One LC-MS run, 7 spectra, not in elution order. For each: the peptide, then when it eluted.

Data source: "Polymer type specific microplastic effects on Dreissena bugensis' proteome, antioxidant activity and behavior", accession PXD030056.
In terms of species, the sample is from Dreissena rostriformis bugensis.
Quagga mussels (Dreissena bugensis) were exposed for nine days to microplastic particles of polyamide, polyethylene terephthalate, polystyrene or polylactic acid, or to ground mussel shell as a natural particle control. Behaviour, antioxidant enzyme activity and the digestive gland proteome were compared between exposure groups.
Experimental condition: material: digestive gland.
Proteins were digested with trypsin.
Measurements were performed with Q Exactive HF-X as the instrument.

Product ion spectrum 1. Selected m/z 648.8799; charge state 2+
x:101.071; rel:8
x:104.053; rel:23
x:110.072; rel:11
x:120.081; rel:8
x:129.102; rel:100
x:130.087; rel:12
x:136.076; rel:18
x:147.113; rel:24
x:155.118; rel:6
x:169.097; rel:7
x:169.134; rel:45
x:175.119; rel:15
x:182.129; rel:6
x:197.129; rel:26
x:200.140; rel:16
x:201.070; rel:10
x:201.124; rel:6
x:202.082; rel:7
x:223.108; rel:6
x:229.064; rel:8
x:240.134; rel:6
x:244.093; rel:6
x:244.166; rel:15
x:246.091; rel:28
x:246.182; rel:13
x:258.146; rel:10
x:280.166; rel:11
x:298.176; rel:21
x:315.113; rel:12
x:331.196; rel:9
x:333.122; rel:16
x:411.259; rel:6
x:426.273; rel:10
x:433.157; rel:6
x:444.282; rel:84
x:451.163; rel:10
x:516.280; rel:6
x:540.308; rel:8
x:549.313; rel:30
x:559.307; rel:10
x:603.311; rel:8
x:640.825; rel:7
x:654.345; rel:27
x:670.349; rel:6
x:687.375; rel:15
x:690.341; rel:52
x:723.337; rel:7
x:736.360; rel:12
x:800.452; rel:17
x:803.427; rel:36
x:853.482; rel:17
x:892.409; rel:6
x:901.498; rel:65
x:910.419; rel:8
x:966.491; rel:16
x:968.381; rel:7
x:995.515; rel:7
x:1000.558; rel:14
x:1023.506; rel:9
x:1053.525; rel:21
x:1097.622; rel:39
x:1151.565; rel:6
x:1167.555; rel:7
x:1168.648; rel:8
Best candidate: KAPVTLQDPTVK (prob. 99%)
What each peak is:
| m/z | ion |
|---|---|
| 101.071 | imm. Q |
| 129.102 | y1-18 |
| 130.087 | y1-17 |
| 147.113 | y1 |
| 182.129 | b2-18 |
| 200.140 | b2 |
| 246.182 | y2 |
| 280.166 | b3-17 |
| 298.176 | internal-PVT |
| 411.259 | internal-PVTL |
| 426.273 | y4-18 |
| 444.282 | y4 |
| 540.308 | y10-18^2 |
| 549.313 | y10^2 |
| 559.307 | y5 |
| 654.345 | internal-PVTLQD |
| 670.349 | y6-17 |
| 687.375 | y6 |
| 800.452 | y7 |
| 853.482 | b8 |
| 901.498 | y8 |
| 1000.558 | y9 |
| 1097.622 | y10 |
| 1168.648 | y11 |
RT: 50.2 min

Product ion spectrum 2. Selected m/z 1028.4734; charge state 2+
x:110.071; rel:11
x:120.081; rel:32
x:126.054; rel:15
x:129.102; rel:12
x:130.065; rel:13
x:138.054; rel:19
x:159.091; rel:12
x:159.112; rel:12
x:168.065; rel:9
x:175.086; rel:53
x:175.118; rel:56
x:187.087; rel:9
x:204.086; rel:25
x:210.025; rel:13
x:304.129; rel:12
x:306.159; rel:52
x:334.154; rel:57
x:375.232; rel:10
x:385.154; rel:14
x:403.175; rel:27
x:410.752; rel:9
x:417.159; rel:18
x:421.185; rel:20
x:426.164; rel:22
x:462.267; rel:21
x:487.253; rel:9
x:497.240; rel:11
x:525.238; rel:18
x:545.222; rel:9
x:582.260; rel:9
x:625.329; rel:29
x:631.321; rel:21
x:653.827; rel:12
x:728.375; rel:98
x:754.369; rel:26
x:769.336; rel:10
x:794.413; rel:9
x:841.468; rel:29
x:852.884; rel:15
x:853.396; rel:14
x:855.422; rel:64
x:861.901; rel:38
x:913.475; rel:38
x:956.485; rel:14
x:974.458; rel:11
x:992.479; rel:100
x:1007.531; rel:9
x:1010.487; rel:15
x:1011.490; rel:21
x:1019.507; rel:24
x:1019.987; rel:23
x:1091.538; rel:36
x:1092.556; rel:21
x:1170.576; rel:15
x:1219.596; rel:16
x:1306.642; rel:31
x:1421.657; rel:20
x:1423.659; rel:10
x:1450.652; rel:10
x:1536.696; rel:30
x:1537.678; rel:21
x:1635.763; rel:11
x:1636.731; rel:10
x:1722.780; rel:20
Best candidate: FWSVDDSQVHTEYSSLR (prob. 99%)
What each peak is:
| m/z | ion |
|---|---|
| 110.071 | imm. H |
| 120.081 | imm. F |
| 159.091 | imm. W |
| 175.118 | y1 |
| 306.159 | a2 |
| 334.154 | b2 |
| 375.232 | y3 |
| 403.175 | b3-18 |
| 417.159 | internal-SVDD |
| 421.185 | b3 |
| 462.267 | y4 |
| 625.329 | y5 |
| 653.827 | y11^2 |
| 754.369 | y6 |
| 852.884 | y15-18^2 |
| 853.396 | y15-17^2 |
| 855.422 | y7 |
| 861.901 | y15^2 |
| 974.458 | y8-18 |
| 992.479 | y8 |
| 1091.538 | y9 |
| 1219.596 | y10 |
| 1306.642 | y11 |
| 1421.657 | y12 |
| 1536.696 | y13 |
| 1635.763 | y14 |
| 1722.780 | y15 |
RT: 93.2 min

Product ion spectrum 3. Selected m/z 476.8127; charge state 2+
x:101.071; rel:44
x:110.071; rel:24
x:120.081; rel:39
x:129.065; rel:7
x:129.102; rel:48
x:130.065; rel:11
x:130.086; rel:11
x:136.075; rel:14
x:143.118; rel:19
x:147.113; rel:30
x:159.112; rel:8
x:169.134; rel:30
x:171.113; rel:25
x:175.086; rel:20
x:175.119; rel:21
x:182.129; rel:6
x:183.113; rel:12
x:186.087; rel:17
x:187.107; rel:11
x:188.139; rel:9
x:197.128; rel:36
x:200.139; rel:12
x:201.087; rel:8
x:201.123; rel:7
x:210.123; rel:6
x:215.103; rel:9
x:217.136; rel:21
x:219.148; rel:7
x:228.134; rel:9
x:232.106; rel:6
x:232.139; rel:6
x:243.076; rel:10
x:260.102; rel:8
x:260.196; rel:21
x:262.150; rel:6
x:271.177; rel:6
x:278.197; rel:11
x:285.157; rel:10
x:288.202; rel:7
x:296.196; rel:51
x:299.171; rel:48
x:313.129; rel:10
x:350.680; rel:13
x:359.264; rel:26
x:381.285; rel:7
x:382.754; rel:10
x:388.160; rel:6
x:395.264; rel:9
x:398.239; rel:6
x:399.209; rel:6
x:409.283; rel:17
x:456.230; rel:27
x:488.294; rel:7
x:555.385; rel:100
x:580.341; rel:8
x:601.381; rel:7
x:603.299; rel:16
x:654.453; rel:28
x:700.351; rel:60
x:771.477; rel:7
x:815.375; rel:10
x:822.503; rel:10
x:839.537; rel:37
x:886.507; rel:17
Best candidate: LGQVPVVLK (prob. 99%)
What each peak is:
| m/z | ion |
|---|---|
| 101.071 | imm. Q |
| 129.102 | y1-18 |
| 130.086 | y1-17 |
| 143.118 | a2 |
| 147.113 | y1 |
| 171.113 | b2 |
| 260.196 | y2 |
| 271.177 | a3 |
| 278.197 | y5^2 |
| 285.157 | internal-GQV |
| 296.196 | internal-VPV |
| 299.171 | b3 |
| 359.264 | y3 |
| 395.264 | internal-VPVV |
| 398.239 | b4 |
| 409.283 | internal-PVVL |
| 555.385 | y5 |
| 654.453 | y6 |
| 822.503 | y8-17 |
| 839.537 | y8 |
RT: 77.8 min

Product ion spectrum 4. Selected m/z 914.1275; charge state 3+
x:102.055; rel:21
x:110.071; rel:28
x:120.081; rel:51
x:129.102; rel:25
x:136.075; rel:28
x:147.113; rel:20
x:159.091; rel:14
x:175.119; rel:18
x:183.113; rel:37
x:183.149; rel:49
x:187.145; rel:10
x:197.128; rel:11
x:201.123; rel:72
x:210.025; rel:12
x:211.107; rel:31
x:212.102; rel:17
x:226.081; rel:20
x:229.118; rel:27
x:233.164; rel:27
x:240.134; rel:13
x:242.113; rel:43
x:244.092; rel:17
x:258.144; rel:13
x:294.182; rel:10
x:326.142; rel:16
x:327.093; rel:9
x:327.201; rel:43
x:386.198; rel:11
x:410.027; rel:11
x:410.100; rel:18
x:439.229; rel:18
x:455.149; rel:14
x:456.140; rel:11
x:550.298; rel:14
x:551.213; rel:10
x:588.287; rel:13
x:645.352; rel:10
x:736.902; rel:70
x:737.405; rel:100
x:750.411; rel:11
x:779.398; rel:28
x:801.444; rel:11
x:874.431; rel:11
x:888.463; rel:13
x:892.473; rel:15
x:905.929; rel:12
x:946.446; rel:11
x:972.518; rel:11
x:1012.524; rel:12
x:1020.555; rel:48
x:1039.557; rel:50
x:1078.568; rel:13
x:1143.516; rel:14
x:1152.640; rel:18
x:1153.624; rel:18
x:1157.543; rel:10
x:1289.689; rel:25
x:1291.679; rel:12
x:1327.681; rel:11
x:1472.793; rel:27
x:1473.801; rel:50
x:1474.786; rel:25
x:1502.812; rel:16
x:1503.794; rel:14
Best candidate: EVENNDPNNLVNVHIFITQFQQK (prob. 99%)
What each peak is:
| m/z | ion |
|---|---|
| 102.055 | a1 |
| 110.071 | imm. H |
| 120.081 | imm. F |
| 129.102 | y1-18 |
| 147.113 | y1 |
| 201.123 | a2 |
| 211.107 | b2-18 |
| 229.118 | b2 |
| 258.144 | y2-17 |
| 327.201 | internal-NLV |
| 386.198 | y3-17 |
| 439.229 | internal-PNNL |
| 550.298 | y4 |
| 645.352 | y10^2 |
| 779.398 | y6 |
| 801.444 | y13^2 |
| 1020.555 | y17^2 |
| 1039.557 | y8 |
| 1152.640 | y9 |
| 1289.689 | y10 |
| 1502.812 | y12 |
RT: 127.7 min

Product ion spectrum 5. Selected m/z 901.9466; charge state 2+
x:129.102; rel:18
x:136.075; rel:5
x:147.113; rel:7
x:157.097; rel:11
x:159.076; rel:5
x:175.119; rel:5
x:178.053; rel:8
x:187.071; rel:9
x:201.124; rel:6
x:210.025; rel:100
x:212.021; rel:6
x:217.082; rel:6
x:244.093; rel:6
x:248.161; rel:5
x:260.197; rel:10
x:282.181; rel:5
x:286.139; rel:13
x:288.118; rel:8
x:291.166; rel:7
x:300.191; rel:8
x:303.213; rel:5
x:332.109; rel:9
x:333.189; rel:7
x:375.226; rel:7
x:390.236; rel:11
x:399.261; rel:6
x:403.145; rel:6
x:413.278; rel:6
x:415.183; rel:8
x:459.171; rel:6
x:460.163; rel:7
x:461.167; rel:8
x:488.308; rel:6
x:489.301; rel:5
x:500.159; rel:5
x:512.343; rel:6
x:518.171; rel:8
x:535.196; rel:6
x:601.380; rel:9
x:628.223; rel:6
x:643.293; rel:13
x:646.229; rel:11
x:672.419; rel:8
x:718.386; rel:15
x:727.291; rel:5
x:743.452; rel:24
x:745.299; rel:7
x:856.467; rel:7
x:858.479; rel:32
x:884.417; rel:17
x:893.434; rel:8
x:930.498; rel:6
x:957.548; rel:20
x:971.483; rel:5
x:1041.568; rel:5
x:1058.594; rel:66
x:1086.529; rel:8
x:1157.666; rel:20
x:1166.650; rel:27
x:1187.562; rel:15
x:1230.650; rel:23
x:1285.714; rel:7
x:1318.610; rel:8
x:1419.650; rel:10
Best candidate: DATDDQVTVDAANAIRK (prob. 99%)
What each peak is:
| m/z | ion |
|---|---|
| 129.102 | y1-18 |
| 147.113 | y1 |
| 159.076 | a2 |
| 187.071 | b2 |
| 282.181 | internal-VTV-18 |
| 286.139 | internal-VDA |
| 288.118 | b3 |
| 300.191 | internal-VTV |
| 303.213 | y2 |
| 332.109 | internal-TDD |
| 403.145 | b4 |
| 460.163 | internal-TDDQ |
| 500.159 | b5-18 |
| 518.171 | b5 |
| 601.380 | y5 |
| 628.223 | b6-18 |
| 646.229 | b6 |
| 672.419 | y6 |
| 727.291 | b7-18 |
| 743.452 | y7 |
| 745.299 | b7 |
| 858.479 | y8 |
| 893.434 | p-17^2 |
| 957.548 | y9 |
| 1041.568 | y10-17 |
| 1058.594 | y10 |
| 1157.666 | y11 |
| 1285.714 | y12 |
RT: 73.2 min

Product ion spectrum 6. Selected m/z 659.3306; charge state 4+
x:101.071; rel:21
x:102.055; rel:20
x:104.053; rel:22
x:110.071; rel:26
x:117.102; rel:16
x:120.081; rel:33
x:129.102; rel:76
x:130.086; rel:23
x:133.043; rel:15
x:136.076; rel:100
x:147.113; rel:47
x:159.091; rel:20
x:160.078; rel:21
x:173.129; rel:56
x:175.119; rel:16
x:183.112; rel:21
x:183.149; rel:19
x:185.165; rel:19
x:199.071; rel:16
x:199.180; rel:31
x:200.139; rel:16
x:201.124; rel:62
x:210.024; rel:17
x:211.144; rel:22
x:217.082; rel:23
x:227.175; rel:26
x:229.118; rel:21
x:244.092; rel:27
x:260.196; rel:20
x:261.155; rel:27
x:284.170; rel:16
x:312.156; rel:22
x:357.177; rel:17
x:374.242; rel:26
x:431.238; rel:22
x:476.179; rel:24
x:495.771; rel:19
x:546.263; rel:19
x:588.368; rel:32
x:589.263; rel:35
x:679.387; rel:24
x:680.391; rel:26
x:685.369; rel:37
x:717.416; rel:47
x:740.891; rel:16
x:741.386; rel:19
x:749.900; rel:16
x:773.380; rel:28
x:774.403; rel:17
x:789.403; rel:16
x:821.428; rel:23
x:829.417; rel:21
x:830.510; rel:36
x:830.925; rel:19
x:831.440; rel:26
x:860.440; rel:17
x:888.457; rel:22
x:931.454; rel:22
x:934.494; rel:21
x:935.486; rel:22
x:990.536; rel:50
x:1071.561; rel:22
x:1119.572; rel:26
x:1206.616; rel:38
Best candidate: MTQDLIASNYQAQVHIFKDFHK (prob. 99%)
What each peak is:
| m/z | ion |
|---|---|
| 101.071 | imm. Q |
| 104.053 | imm. M |
| 110.071 | imm. H |
| 120.081 | imm. F |
| 129.102 | y1-18 |
| 130.086 | y1-17 |
| 136.076 | imm. Y |
| 147.113 | y1 |
| 284.170 | y2 |
| 357.177 | internal-QDL |
| 431.238 | y3 |
| 476.179 | b4 |
| 546.263 | y4 |
| 589.263 | b5 |
| 685.369 | y11^2 |
| 740.891 | y12-17^2 |
| 741.386 | y12-17^2 isotope |
| 773.380 | b7 |
| 821.428 | y6 |
| 830.925 | y13^2 |
| 931.454 | y15^2 |
| 934.494 | y7 |
| 1071.561 | y8 |
RT: 95.7 min

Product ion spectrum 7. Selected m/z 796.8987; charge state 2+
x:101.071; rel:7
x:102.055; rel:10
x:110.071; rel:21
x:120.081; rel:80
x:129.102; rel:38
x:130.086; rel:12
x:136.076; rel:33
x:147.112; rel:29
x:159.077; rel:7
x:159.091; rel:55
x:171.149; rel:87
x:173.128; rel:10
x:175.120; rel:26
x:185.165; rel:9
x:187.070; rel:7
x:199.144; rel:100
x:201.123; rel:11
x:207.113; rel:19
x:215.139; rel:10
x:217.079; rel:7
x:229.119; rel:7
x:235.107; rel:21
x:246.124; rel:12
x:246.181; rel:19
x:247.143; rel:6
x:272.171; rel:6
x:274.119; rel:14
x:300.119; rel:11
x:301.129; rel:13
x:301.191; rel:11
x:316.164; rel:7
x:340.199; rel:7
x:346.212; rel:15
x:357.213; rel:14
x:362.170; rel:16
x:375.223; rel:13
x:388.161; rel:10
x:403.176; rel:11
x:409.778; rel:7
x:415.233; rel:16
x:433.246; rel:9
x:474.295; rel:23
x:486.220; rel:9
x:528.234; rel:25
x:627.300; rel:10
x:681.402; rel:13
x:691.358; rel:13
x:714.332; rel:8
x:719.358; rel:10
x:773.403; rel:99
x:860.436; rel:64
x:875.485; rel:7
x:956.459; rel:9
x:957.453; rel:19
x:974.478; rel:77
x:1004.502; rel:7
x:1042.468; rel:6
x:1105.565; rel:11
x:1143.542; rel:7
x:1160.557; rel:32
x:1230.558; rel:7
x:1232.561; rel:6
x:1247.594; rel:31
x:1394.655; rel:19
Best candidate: VVFSWNSPSDVEVK (prob. 99%)
What each peak is:
| m/z | ion |
|---|---|
| 102.055 | imm. E |
| 120.081 | imm. F |
| 129.102 | y1-18 |
| 130.086 | y1-17 |
| 147.112 | y1 |
| 159.091 | imm. W |
| 171.149 | a2 |
| 199.144 | b2 |
| 201.123 | internal-VE-28 |
| 207.113 | internal-FS-28 |
| 229.119 | internal-VE |
| 235.107 | internal-FS |
| 246.124 | internal-SW-28 |
| 246.181 | y2 |
| 247.143 | internal-VF |
| 274.119 | internal-SW |
| 300.119 | internal-PSD |
| 301.129 | internal-WN |
| 346.212 | b3 |
| 357.213 | y3-18 |
| 375.223 | y3 |
| 388.161 | internal-SWN |
| 415.233 | b4-18 |
| 433.246 | b4 |
| 474.295 | y4 |
| 627.300 | internal-PSDVEV |
| 773.403 | y7 |
| 860.436 | y8 |
| 957.453 | y9-17 |
| 974.478 | y9 |
| 1160.557 | y10 |
| 1230.558 | y11-17 |
| 1247.594 | y11 |
| 1394.655 | y12 |
RT: 104.3 min